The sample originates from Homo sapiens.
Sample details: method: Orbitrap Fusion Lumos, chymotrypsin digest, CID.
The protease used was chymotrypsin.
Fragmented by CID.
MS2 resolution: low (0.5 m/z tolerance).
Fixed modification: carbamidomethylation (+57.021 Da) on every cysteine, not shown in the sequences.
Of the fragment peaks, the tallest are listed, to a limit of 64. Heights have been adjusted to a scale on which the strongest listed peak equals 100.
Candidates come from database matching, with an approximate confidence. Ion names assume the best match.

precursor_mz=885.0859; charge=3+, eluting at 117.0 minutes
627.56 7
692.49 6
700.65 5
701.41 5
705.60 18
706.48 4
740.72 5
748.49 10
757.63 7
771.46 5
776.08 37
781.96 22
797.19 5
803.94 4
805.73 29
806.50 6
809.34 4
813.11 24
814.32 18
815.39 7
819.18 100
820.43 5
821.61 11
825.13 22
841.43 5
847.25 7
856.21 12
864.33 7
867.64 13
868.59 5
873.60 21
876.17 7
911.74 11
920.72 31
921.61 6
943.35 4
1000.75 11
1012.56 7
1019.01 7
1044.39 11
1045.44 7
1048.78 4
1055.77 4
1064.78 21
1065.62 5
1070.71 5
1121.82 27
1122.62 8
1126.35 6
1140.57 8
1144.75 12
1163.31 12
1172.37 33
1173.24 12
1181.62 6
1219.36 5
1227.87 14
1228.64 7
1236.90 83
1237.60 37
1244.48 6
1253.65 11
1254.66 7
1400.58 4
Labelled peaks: 627.56 (b11(2+)), 705.60 (b12(2+)), 748.49 (y12-H2O(2+)), 771.46 (b7), 805.73 (b14(2+)), 821.61 (y13(2+)), 856.21 (b15(2+)), 911.74 (b16-H2O(2+)), 920.72 (b16(2+)), 943.35 (y7), 1000.75 (b17(2+)), 1012.56 (b9), 1044.39 (y8), 1045.44 (y8 13C), 1064.78 (b18(2+)), 1070.71 (y17(2+)), 1121.82 (b19(2+)), 1140.57 (b10), 1163.31 (b20-H2O(2+)), 1172.37 (b20(2+)), 1236.90 (b21(2+)), 1244.48 (y10), 1253.65 (b11), 1254.66 (b11 13C), 1400.58 (y11)
Candidate: ISALEEQLQQIRAETECQNTEY
P(correct): 99%
Molecular formula: C110H177N31O43S | Share of listed intensity explained: 45% | Cleavages seen: 14 of 21 | Observed mass: 2652.236 Da | Order not fixed by the main ion series: I1-E5, E6-Q7, L8-Q9, A13-E14